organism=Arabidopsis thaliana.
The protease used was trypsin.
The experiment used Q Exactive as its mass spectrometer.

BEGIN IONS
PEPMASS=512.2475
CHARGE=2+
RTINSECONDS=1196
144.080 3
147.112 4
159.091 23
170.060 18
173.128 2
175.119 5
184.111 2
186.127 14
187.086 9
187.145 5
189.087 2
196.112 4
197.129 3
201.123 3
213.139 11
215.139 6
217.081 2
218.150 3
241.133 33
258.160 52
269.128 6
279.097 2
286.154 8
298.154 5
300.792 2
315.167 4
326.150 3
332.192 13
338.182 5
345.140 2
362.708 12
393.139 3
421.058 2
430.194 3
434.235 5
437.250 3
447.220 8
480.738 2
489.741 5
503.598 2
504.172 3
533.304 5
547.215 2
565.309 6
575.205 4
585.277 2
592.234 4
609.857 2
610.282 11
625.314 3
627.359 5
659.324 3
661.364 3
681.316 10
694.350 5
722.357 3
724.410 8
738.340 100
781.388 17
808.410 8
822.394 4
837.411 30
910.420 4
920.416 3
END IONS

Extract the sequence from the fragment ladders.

Since the precursor at m/z 512.2475 has charge 2+, its neutral mass is 1022.480 Da.

Start at 19.018 (water plus a proton) and follow the y series from the C-terminus:
y1 147.112: +128.094 = K
y2 218.150: +71.038 = A
y3 332.192: +114.042 = N
y4 447.220: +115.028 = D
y5 610.282: +163.062 = Y
y6 681.316: +71.034 = A
y7 738.340: +57.024 = G
y8 837.411: +99.071 = V
Spacing between the final y ion and MH+: 186.08 = W

Assigned peptide WVGAYDNAK, theoretical mass 1022.482 Da.

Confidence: 0.99
Marked peaks:
147.112	y1
159.091	W immonium
201.123	y2-NH3
218.150	y2
258.160	a2
279.097	int. YD
286.154	b2
315.167	y3-NH3
332.192	y3
393.139	int. YDN
430.194	y4-NH3
447.220	y4
610.282	y5
681.316	y6
738.340	y7
837.411	y8